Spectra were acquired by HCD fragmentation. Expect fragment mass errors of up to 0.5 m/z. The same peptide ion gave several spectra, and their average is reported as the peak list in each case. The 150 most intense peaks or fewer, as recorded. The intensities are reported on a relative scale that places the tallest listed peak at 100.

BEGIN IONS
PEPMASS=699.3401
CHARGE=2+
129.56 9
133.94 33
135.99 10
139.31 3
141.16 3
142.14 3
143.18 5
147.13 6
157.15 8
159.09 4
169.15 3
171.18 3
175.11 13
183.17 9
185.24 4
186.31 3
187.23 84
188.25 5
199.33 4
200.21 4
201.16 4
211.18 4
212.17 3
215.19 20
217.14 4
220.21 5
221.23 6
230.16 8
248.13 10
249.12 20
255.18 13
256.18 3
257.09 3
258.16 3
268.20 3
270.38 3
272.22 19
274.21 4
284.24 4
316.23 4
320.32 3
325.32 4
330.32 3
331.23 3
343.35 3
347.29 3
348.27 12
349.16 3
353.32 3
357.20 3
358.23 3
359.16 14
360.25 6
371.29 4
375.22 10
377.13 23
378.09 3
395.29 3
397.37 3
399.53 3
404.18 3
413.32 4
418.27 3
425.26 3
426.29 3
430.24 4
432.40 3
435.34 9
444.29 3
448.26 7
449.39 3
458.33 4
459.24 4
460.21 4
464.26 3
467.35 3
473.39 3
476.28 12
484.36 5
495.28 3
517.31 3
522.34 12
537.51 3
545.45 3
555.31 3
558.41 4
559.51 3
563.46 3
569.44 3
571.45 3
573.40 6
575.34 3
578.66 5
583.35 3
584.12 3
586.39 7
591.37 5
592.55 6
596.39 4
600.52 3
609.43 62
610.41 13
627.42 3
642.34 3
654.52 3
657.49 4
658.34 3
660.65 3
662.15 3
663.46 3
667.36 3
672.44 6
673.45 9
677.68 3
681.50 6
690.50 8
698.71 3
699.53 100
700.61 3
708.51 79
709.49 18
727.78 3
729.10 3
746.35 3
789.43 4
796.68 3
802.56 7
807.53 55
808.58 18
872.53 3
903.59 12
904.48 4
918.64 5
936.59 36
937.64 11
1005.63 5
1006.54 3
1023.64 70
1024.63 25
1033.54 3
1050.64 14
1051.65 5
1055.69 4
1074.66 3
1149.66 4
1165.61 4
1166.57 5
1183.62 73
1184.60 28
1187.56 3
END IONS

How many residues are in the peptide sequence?
It contains 12 residues.

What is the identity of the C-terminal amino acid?
That is arginine (R).

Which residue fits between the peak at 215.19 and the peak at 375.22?
The two peaks differ by 160.03; this matches cysteine (C) with carbamidomethylation, residue mass 160.03.

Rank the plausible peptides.
1. TLC(+57.02)SEVVSSYPR, very high, 99%

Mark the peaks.
157.15: y(1)-18
175.11: y(1)
187.23: a(2)
215.19: b(2)
255.18: y(2)-17
272.22: y(2)
347.29: a(3)
357.20: b(3)-18
375.22: b(3)
418.27: y(3)-17
435.34: y(3)
444.29: b(4)-18
522.34: y(4)
573.40: b(5)-18
609.43: y(5)
610.41: y(5) iso1
672.44: b(6)-18
708.51: y(6)
709.49: y(6) iso1
807.53: y(7)
808.58: y(7) iso1
936.59: y(8)
937.64: y(8) iso1
1005.63: y(9)-18
1023.64: y(9)
1024.63: y(9) iso1
1165.61: y(10)-18
1166.57: y(10)-17
1183.62: y(10)
1184.60: y(10) iso1